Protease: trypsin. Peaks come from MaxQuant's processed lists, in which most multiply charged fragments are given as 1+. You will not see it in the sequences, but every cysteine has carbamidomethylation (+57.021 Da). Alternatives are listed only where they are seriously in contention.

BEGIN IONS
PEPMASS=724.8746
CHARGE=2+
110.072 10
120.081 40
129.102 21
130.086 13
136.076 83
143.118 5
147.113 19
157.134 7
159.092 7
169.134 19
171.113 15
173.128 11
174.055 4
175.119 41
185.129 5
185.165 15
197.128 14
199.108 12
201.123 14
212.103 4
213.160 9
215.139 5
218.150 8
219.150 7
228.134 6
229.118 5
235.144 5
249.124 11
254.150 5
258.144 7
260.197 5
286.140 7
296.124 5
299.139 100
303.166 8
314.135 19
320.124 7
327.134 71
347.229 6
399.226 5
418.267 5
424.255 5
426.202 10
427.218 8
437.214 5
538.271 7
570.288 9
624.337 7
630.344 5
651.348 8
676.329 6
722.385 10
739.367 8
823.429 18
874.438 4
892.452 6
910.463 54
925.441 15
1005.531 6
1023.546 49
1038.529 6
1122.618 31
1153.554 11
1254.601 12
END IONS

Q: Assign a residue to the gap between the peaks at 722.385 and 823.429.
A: The observed gap, 101.044, agrees with the residue mass of threonine (T), 101.048.

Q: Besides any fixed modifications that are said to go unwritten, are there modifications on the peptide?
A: Negative.

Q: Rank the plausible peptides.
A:
1. YYVLSTATLFDR - 0.99

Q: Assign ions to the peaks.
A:
- a2, 299.14
- imm. Y, 136.08
- b2, 327.13
- y8, 910.46
- y9, 1023.55
- y1, 175.12
- imm. F, 120.08
- y10, 1122.62
- y7, 823.43
- int(VL-CO), 185.17
- int(TL-H2O), 197.13
- int(LS), 201.12
- int(LS-CO), 173.13
- y6, 722.39
- b3, 426.20
- int(VL), 213.16
- y5, 651.35
- y8-H2O, 892.45
- y9-H2O, 1005.53
- y3, 437.21
- int(TL), 215.14

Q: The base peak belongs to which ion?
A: m/z 299.139 is identified as a2, representing the first 2 residues (YY), charge 1+, minus CO.